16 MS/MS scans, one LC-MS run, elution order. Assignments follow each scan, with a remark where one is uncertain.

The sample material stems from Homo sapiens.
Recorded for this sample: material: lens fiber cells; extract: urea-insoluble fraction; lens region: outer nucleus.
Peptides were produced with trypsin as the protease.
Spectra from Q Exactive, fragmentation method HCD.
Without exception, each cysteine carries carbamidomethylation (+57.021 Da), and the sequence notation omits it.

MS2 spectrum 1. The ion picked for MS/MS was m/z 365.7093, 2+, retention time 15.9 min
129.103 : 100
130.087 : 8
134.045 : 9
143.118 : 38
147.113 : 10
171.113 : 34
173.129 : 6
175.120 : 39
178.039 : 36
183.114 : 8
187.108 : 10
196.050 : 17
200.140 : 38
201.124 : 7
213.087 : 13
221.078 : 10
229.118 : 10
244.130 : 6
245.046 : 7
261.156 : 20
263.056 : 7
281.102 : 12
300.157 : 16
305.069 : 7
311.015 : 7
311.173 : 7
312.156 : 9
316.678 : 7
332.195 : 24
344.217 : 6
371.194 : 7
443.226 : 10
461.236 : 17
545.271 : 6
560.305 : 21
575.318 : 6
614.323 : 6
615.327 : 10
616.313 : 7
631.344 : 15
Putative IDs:
1) VAVEAKN (0.99)
Identified fragments:
143.12 → a2
171.11 → b2
244.13 → y2-NH3
261.16 → y2
300.16 → int(AVE)
332.20 → y3
371.19 → int(AVEA)
443.23 → y4-H2O
461.24 → y4
560.31 → y5
614.32 → y6-NH3
631.34 → y6

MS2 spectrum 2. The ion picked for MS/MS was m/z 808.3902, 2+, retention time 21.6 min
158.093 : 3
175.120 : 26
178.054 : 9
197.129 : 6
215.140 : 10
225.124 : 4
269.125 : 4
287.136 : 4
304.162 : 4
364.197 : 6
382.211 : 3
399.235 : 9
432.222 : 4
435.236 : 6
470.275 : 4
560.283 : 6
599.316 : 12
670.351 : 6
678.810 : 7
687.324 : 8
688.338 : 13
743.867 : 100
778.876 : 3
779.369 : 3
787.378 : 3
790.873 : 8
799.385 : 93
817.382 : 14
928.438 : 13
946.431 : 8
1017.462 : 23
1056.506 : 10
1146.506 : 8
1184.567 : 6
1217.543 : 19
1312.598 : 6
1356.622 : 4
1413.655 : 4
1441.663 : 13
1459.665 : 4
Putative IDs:
1) EIRAEAEQ[Deamidated]QQQER (0.99)
Identified fragments:
158.09 → y1-NH3
175.12 → y1
215.14 → a2
225.12 → b2-H2O
287.14 → y2-NH3
304.16 → y2
382.21 → b3-NH3
399.24 → b3
432.22 → y3
470.28 → b4
560.28 → y4
599.32 → b5
670.35 → b6
678.81 → y11-NH3^2
687.32 → y11^2
688.34 → y5
743.87 → y12^2
817.38 → y6
928.44 → b8
946.43 → y7
1017.46 → y8
1056.51 → b9
1146.51 → y9
1184.57 → b10
1217.54 → y10
1356.62 → y11-NH3
1441.66 → b12

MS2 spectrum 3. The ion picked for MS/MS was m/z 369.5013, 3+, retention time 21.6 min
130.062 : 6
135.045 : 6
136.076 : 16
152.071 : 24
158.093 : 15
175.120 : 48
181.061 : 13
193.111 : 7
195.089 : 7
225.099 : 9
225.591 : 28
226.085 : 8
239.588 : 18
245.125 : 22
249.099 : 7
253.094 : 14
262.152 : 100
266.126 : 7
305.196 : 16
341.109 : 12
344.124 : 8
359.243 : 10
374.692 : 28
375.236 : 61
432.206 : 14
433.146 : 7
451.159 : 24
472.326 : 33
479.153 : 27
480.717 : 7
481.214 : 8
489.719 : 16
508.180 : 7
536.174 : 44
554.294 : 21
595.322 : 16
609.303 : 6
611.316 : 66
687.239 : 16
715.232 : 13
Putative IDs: no reliable match

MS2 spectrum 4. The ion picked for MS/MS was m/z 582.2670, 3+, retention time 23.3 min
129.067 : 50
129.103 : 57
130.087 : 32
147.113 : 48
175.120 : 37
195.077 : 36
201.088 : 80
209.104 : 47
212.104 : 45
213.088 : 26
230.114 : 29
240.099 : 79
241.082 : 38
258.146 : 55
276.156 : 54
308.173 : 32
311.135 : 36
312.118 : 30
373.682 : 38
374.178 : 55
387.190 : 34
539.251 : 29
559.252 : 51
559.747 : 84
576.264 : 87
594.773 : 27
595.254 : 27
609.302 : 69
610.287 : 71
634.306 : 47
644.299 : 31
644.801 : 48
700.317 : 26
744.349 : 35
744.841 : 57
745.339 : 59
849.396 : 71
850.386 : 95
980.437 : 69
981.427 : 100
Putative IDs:
1) QQ[Deamidated]AEVAHMSQTQEEK (0.65)
2) Q[Deamidated]QAEVAHMSQTQEEK (0.25)
Too few site-determining ions to place the modification firmly.
Identified fragments for the leading candidate:
129.10 → y1-H2O
130.09 → y1-NH3
147.11 → y1
201.09 → int(Q[Deamidated]A)
209.10 → int(AH)
230.11 → a2
240.10 → b2-H2O
241.08 → b2-NH3
258.15 → y2-H2O
276.16 → y2
308.17 → int(VAH)
311.14 → b3-H2O
312.12 → b3-NH3
374.18 → b7-H2O^2
387.19 → y3-H2O
539.25 → b5-H2O
559.25 → y9^2
576.26 → precursor-H2O^3
594.77 → y10^2
610.29 → b6-H2O
634.31 → y5
644.30 → y11^2
644.80 → y11^2 isotope
700.32 → y12-NH3^2
744.35 → y13^2
745.34 → y6-NH3
849.40 → y7
980.44 → y8

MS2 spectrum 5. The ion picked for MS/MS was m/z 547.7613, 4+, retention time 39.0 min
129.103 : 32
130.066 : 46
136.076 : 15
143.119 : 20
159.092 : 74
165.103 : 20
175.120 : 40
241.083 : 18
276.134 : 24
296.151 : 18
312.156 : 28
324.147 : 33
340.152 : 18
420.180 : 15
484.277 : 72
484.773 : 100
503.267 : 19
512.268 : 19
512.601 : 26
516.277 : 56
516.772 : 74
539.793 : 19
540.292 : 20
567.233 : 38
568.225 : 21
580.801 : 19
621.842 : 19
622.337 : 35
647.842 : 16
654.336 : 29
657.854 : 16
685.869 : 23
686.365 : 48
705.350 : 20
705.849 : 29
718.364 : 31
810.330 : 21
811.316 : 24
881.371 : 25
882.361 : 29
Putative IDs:
1) HWNEWGAFQ[Deamidated]PQM[Oxidation]QSLRR (0.35)
2) HWNEWGAFQPQM[Oxidation]Q[Deamidated]SLRR (0.20)
3) HWNEWGAFQPQ[Deamidated]M[Oxidation]QSLRR (0.15)
4) other (0.30)
Too few site-determining ions to place the modification firmly.
Identified fragments for the leading candidate:
159.09 → W immonium
175.12 → y1
276.13 → int(GAF)
296.15 → a2
324.15 → b2
420.18 → b3-H2O
484.28 → y8-CH4SO^2
516.28 → y8^2
567.23 → b4
580.80 → y9^2
622.34 → y10-CH4SO^2
654.34 → y10^2
686.37 → y12-CH4SO^2
718.36 → y12^2
810.33 → b6
881.37 → b7

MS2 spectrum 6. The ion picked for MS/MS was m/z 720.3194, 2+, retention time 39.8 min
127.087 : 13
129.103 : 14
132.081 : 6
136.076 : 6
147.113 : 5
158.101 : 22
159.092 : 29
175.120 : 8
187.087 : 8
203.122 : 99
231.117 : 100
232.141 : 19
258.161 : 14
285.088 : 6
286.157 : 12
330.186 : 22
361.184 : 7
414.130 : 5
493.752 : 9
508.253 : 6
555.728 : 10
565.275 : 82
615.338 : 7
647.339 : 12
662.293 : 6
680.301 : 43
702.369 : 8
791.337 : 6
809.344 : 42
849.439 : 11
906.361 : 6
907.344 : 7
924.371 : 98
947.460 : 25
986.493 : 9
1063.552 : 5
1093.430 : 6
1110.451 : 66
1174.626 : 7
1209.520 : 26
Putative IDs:
1) MVVWDEDGFQ[Deamidated]GR (0.99)
Identified fragments:
159.09 → W immonium
175.12 → y1
203.12 → a2
231.12 → b2
232.14 → y2
258.16 → int(VW-CO)
286.16 → int(VW)
330.19 → b3
361.18 → y3
508.25 → y4
555.73 → y9^2
565.28 → y5
662.29 → y6-H2O
680.30 → y6
791.34 → y7-H2O
809.34 → y7
906.36 → y8-H2O
907.34 → y8-NH3
924.37 → y8
1093.43 → y9-NH3
1110.45 → y9
1209.52 → y10

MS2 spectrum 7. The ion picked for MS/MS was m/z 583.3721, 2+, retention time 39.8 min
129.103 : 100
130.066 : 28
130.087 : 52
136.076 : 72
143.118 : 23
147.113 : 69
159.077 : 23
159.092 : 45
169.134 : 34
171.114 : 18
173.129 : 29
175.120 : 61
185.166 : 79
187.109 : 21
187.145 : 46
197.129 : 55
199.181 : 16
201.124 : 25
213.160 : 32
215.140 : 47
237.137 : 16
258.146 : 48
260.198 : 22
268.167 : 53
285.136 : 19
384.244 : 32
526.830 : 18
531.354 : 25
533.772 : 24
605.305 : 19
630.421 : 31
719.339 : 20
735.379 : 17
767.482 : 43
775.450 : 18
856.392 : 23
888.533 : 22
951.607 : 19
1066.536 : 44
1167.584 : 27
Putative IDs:
1) LTALHVASLIK (0.99)
Identified fragments:
129.10 → y1-H2O
130.09 → y1-NH3
147.11 → y1
187.15 → a2
197.13 → b2-H2O
215.14 → b2
258.15 → int(VAS)
260.20 → y2
268.17 → b3-H2O
384.24 → y7^2
526.83 → y10^2
531.35 → y5
630.42 → y6
767.48 → y7
775.45 → b8-H2O
888.53 → b9-H2O
951.61 → y9

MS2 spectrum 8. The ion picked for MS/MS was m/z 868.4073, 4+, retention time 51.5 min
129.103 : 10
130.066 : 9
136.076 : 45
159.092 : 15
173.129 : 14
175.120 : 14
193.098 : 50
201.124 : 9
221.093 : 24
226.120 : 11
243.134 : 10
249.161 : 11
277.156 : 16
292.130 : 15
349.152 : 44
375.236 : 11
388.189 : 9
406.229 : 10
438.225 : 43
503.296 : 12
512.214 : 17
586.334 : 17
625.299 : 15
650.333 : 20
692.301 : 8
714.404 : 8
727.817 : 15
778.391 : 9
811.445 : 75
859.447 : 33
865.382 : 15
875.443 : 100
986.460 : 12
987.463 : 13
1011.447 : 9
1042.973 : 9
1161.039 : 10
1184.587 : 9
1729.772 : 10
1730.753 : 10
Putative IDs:
1) GYQYLLEPGDFRHWN[Deamidated]EWGAFQPQM[Oxidation]QSLR (0.25)
2) GYQYLLEPGDFRHWNEWGAFQ[Deamidated]PQM[Oxidation]QSLR (0.10)
3) other (0.65)
Too few site-determining ions to place the modification firmly.
Identified fragments for the leading candidate:
136.08 → Y immonium
159.09 → W immonium
173.13 → int(SL-CO)
175.12 → y1
193.10 → a2
201.12 → int(SL)
221.09 → b2
226.12 → int(QP)
243.13 → int(LE)
249.16 → int(YL-CO)
277.16 → int(YL)
292.13 → int(YQ)
349.15 → b3
375.24 → y3
406.23 → y7-CH4SO^2
438.23 → y7^2
503.30 → y4
512.21 → b4
586.33 → y5-CH4SO
625.30 → b5
650.33 → y5
778.39 → y6
811.45 → y7-CH4SO
875.44 → y7

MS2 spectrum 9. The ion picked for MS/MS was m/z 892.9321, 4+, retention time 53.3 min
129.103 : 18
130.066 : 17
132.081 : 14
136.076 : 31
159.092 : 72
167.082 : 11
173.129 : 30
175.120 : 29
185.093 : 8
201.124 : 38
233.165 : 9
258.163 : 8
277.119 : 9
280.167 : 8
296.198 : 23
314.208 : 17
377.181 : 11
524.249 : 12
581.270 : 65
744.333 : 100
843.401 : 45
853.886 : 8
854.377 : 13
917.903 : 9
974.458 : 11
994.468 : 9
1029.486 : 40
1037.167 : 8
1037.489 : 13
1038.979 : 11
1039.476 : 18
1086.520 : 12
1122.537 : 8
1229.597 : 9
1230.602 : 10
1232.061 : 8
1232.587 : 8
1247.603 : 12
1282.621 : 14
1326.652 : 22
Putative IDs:
1) ISLFEGANFKGNTIEIQGDDAPSLWVYGFSDR and a sodium ion in place of a proton (+21.982 Da), position not fixed by the fragments (0.90)
Identified fragments:
136.08 → Y immonium
159.09 → W immonium
167.08 → int(PS-H2O)
173.13 → a2
175.12 → y1
185.09 → int(PS)
201.12 → b2
277.12 → int(FE)
296.20 → b3-H2O
314.21 → b3
377.18 → y3
524.25 → y4
581.27 → y5
744.33 → y6
843.40 → y7
853.89 → y15^2
917.90 → y16^2
974.46 → y17^2
1029.49 → y8
1038.98 → y18^2
1039.48 → y18^2 isotope
1086.52 → b20^2
1229.60 → y10
1230.60 → y10 isotope
1326.65 → y11

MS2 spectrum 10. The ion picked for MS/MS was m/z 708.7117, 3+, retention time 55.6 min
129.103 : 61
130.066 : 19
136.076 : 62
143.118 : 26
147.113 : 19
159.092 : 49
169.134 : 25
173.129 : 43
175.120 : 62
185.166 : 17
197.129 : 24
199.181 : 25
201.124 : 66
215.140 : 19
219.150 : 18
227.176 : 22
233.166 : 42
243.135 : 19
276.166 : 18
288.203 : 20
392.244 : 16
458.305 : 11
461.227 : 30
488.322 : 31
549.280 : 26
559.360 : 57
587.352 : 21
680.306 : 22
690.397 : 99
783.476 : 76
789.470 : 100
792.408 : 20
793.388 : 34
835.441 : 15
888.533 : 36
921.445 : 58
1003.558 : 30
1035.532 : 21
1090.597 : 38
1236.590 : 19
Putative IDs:
1) VQHQ[Deamidated]DALQISDVVMASLLR (0.45)
2) VQ[Deamidated]HQDALQISDVVMASLLR (0.45)
Too few site-determining ions to place the modification firmly.
Identified fragments for the leading candidate:
173.13 → int(IS-CO)
175.12 → y1
199.18 → int(LL-CO)
201.12 → int(IS)
227.18 → int(LL)
288.20 → y2
461.23 → b8^2
488.32 → y4
559.36 → y5
680.31 → b6
690.40 → y6
789.47 → y7
793.39 → b7
888.53 → y8
921.45 → b8
1003.56 → y9
1090.60 → y10
1236.59 → b11

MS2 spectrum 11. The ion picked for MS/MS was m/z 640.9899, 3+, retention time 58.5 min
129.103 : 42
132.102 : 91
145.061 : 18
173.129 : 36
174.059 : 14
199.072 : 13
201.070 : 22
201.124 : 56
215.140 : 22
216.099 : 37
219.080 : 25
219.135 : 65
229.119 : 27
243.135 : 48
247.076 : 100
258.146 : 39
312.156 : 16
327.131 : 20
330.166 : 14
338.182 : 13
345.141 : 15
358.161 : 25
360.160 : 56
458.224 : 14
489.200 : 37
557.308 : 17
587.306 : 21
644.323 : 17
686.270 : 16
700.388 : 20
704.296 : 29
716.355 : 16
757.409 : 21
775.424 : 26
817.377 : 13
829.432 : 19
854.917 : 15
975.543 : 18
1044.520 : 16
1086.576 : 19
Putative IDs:
1) MDLESQIESLKEELGSL (0.99)
Identified fragments:
132.10 → y1
145.06 → int(GS)
201.12 → y2-H2O
215.14 → int(LE-CO)
216.10 → int(SQ)
219.08 → a2
219.14 → y2
229.12 → int(DL)
243.14 → int(LE)
247.08 → b2
258.15 → y3-H2O
312.16 → int(LES-H2O)
327.13 → int(ESQ-H2O)
330.17 → int(LES)
345.14 → int(ESQ)
358.16 → int(DLE)
360.16 → b3
458.22 → int(LESQ)
489.20 → b4
704.30 → b6
757.41 → y7-H2O
775.42 → y7
817.38 → b7
829.43 → y15-NH3^2
975.54 → y9
1086.58 → y10-H2O

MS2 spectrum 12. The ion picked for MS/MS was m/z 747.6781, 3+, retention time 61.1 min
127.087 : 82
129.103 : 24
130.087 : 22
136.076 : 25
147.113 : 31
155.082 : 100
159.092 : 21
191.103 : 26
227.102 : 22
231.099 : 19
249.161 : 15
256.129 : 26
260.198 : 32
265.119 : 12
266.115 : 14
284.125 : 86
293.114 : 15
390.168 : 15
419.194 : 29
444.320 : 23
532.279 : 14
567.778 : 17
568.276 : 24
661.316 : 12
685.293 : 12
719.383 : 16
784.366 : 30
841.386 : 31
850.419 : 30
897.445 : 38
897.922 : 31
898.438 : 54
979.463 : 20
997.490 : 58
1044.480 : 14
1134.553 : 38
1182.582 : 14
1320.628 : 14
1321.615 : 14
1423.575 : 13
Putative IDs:
1) GPEYLTQ[Deamidated]MWHFMCDALIK (0.95)
Identified fragments:
127.09 → a2
129.10 → y1-H2O
130.09 → y1-NH3
136.08 → Y immonium
147.11 → y1
155.08 → b2
159.09 → W immonium
227.10 → int(PE)
231.10 → int(TQ[Deamidated])
256.13 → a3
260.20 → y2
265.12 → int(EY-CO)
266.12 → b3-H2O
284.13 → b3
293.11 → int(EY)
390.17 → int(PEY)
444.32 → y4
567.78 → y9^2
661.32 → b6
719.38 → y6
841.39 → y13^2
850.42 → y7
897.92 → y14^2
979.46 → y15^2
997.49 → y8
1134.55 → y9
1320.63 → y10

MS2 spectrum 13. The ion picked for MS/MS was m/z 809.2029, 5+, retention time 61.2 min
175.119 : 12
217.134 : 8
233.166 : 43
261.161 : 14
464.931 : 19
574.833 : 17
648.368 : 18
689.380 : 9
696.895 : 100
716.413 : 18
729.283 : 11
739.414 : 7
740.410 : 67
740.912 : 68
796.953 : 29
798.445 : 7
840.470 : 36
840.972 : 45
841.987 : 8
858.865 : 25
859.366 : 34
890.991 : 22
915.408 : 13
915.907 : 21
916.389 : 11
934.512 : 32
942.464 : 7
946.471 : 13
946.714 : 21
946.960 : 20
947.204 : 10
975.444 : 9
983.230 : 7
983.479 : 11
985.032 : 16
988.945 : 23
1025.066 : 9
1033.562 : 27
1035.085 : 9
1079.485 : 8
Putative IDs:
1) LFDQFFGEHLLESDLFPTSTSLSPFYLRPPSFLR and a calcium ion in place of two protons (+37.947 Da), position not fixed by the fragments (0.40)
2) other (0.60)
Identified fragments:
175.12 → y1
233.17 → a2
261.16 → b2
464.93 → y11^3
574.83 → y9^2
648.37 → y10^2
689.38 → y18^3
696.90 → y11^2
716.41 → y6
740.41 → y12^2
740.91 → y12^2 isotope
796.95 → y13^2
840.47 → y14^2
840.97 → y14^2 isotope
858.87 → b14^2
859.37 → b14^2 isotope
890.99 → y15^2
915.41 → b15^2
915.91 → b15^2 isotope
934.51 → y16^2
985.03 → y17^2
988.95 → b16^2
1033.56 → y18^2
1079.49 → b18-NH3^2

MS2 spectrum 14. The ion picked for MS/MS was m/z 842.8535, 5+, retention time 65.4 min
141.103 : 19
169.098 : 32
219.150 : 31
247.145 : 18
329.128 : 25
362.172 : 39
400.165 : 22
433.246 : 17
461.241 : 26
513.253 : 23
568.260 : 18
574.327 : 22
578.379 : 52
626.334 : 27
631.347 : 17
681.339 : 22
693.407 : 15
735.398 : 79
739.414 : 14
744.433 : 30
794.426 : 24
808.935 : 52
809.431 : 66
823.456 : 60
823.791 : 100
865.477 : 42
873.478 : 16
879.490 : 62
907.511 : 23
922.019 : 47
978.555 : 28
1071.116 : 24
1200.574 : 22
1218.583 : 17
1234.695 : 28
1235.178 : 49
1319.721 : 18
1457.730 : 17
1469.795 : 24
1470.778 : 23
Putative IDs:
1) FVDVLGLEEESLGSVPAPACALLLLFPLTAQHEN[Deamidated]FRKK (0.90)
Identified fragments:
141.10 → int(PA-CO)
169.10 → int(PA)
219.15 → a2
247.15 → b2
329.13 → int(PAC)
362.17 → b3
400.17 → int(APAC)
433.25 → a4
461.24 → b4
513.25 → int(PACAL)
568.26 → int(PAPACA)
574.33 → b5
578.38 → y4
626.33 → int(PACALL)
631.35 → b6
693.41 → y5
735.40 → y12^2
744.43 → b7
808.94 → y13^2
809.43 → y13^2 isotope
823.46 → y21^3
823.79 → y21^3 isotope
865.48 → y14^2
873.48 → b8
879.49 → y23^3
922.02 → y15^2
978.56 → y16^2
1200.57 → b11-H2O
1218.58 → b11
1234.70 → y21^2
1457.73 → b14-H2O
1469.80 → y12

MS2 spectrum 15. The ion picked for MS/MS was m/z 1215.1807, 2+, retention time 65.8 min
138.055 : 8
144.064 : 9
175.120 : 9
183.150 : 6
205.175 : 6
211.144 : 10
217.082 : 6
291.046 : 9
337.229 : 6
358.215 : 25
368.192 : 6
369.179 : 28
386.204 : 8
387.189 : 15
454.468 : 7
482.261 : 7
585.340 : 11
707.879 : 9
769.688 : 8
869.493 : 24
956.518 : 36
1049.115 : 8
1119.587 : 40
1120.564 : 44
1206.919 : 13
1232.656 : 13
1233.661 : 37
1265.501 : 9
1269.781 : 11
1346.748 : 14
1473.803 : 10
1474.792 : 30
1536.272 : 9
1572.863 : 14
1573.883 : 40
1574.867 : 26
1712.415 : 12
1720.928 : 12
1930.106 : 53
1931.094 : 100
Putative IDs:
1) GLNTIPLFVQ[Deamidated]LLYSPIENIQR (0.25)
2) other (0.75)
Identified fragments:
175.12 → y1
183.15 → int(IP-CO)
211.14 → int(IP)
358.22 → int(PLF)
368.19 → b4-H2O
369.18 → b4-NH3
386.20 → b4
482.26 → b5-NH3
869.49 → y7
956.52 → y8
1119.59 → y9
1232.66 → y10
1474.79 → y12
1573.88 → y13
1720.93 → y14
1931.09 → y16

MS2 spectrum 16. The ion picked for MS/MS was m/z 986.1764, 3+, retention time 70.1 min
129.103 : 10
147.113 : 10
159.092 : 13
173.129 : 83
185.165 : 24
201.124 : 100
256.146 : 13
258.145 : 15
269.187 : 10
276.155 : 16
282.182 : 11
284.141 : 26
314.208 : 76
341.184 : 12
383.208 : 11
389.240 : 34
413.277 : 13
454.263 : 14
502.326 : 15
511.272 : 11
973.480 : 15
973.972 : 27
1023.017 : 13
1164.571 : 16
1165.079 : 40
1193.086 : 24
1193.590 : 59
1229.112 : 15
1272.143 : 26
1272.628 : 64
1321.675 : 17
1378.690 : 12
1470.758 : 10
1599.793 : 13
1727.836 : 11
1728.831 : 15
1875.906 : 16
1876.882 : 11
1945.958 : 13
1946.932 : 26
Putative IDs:
1) SIIVSAGPWVAFEQ[Deamidated]SNFRGEMFILEK (0.90)
2) SIIVSAGPWVAFEQSN[Deamidated]FRGEMFILEK (0.10)
Too few site-determining ions to place the modification firmly.
Identified fragments for the leading candidate:
129.10 → y1-H2O
147.11 → y1
159.09 → W immonium
173.13 → a2
201.12 → b2
256.15 → int(PW-CO)
258.15 → y2-H2O
276.16 → y2
284.14 → int(PW)
314.21 → b3
383.21 → int(PWV)
389.24 → y3
413.28 → b4
502.33 → y4
973.97 → y16^2
1165.08 → y19^2
1193.59 → y20^2
1229.11 → y21^2
1272.63 → y22^2
1378.69 → y24^2
1470.76 → y12
1599.79 → y13
1728.83 → y14
1875.91 → y15
1946.93 → y16